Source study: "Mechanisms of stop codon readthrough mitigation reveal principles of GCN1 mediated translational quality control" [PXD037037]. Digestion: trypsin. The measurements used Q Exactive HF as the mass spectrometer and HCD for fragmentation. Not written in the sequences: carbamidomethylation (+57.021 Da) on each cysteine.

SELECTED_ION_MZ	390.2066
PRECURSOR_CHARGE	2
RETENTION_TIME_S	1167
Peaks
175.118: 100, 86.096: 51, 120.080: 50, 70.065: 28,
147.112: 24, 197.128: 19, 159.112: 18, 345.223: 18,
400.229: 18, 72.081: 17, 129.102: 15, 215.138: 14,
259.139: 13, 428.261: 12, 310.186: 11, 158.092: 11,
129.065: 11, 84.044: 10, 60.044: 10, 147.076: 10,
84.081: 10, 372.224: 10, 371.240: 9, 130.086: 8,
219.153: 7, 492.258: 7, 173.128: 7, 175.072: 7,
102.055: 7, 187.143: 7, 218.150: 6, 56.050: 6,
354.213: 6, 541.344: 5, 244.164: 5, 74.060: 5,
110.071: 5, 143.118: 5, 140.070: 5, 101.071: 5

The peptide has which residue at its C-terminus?
Arginine (R)

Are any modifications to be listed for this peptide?
Modified: yes (oxidation on M4).

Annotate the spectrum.
175.12 (y1 +R), 345.22 (y3 +VA), 492.26 (y4 +M[Oxidation]), 175.07 (b2 +SS), 158.09 (y1-NH3), 428.26 (y4-CH4SO), 541.34 (y5-CH4SO), 60.04 (a1), 147.08 (a2), 72.08 (imm. V), 86.10 (imm. L/I)

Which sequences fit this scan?
SSLM[Oxidation]VAR
Estimated confidence: confident

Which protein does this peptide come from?
A-kinase anchor protein 8-like (AKAP8L, Q9ULX6, Homo sapiens), residues 521 to 527.

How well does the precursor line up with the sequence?
The deviation from the calculated m/z of 390.2076 is -2.7 ppm.

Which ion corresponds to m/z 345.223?
The peak at m/z 345.223 belongs to y3, i.e. the last 3 residues (VAR), charge 1+.